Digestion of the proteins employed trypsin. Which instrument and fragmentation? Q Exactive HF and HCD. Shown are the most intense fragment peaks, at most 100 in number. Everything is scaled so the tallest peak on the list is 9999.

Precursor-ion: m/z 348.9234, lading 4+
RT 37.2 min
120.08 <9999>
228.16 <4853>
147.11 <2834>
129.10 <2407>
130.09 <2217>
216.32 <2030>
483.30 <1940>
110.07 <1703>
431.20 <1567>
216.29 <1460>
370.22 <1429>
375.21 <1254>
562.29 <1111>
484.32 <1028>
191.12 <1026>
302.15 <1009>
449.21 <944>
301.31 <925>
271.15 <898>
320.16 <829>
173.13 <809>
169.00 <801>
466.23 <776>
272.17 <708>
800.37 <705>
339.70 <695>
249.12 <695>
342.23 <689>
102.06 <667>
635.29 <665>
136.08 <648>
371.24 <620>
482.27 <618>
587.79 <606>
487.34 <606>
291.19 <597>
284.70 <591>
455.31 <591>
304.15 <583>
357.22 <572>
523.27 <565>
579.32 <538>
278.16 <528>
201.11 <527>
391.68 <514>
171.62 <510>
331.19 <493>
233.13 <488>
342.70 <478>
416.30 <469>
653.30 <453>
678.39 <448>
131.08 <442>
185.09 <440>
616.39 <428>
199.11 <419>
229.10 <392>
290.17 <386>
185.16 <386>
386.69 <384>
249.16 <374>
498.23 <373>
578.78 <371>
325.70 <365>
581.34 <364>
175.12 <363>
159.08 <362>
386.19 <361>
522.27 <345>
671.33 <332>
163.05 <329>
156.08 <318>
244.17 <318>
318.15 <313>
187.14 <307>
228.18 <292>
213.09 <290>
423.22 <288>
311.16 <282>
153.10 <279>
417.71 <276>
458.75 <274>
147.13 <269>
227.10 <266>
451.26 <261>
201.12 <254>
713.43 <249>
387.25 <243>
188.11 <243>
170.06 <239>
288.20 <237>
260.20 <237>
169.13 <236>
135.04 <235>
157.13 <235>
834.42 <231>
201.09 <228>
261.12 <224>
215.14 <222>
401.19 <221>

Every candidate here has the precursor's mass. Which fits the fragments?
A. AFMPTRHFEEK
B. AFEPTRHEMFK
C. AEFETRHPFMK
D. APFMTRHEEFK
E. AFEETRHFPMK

E - AFEETRHFPMK. Count the b and y ions that match: 4 for A, 3 for B, 6 for C, 2 for D and 8 for E.

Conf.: high, 99%
What each peak is: y1 (147.11), y2 (278.16), y3 (375.21), y3^2 (188.11), y4 (522.27), y7^2 (458.75), y8^2 (523.27), y9^2 (587.79), y1-H2O (129.10), y1-NH3 (130.09), y2-NH3 (261.12), y9-H2O^2 (578.78), b2-H2O (201.11), a2 (191.12), a3 (320.16), E immonium (102.06), H immonium (110.07), F immonium (120.08)